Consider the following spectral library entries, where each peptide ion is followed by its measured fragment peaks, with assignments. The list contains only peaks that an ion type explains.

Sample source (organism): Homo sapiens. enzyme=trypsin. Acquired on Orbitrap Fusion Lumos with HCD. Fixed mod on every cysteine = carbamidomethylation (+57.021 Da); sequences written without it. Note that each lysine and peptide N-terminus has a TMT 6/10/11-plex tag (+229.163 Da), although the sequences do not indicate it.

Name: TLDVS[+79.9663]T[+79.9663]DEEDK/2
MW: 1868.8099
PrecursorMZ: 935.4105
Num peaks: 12
230.17 100 intact tag
303.22 8 a1
331.22 23 b1
376.28 28 y1
416.31 3 a2
444.30 7 b2
491.30 7 y2
559.33 43 b3
620.34 3 y3
658.40 6 b4
749.39 6 y4
864.42 3 y5
How sure: 99%

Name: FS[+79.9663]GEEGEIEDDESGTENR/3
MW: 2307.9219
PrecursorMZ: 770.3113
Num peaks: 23
175.12 14 y1
230.17 100 intact tag
272.14 7 y2-NH3
289.16 14 y2
377.24 8 b1
418.21 3 y3
446.26 11 b2-H3PO4
503.28 12 b3-H3PO4
576.27 10 y5
632.33 10 b4-H3PO4
663.31 16 y6
730.30 5 b4
761.37 8 b5-H3PO4
774.34 3 y7-H2O
792.35 8 y7
818.39 11 b6-H3PO4
859.35 4 b5
907.38 7 y8
916.37 4 b6
947.43 15 b7-H3PO4
1022.40 5 y9
1045.41 6 b7
1151.44 4 y10
How sure: 99%

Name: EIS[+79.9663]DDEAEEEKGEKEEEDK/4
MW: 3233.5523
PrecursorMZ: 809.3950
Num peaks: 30
201.09 2 int(EA)
230.17 100 intact tag
241.08 1 int(EE-H2O)
245.08 2 int(DE)
259.09 1 int(EE)
331.22 19 a1
359.21 30 b1
376.28 25 y1
444.30 3 a2
472.30 7 b2
487.31 2 int(EK)
491.30 5 y2
541.32 4 b3-H3PO4
544.33 2 int(EKG)
616.35 1 int(EEK)
620.35 5 y3
656.35 9 b4-H3PO4
673.37 2 int(EEKG)
674.36 5 y7-NH3++
711.38 2 y8++
749.39 4 y4
771.37 11 b5-H3PO4
860.42 2 y5-H2O
872.42 2 b16+++
878.43 3 y5
900.41 4 b6-H3PO4
971.45 2 b7-H3PO4
1100.49 2 b8-H3PO4
1229.54 1 b9-H3PO4
1421.75 1 y8
How sure: 99%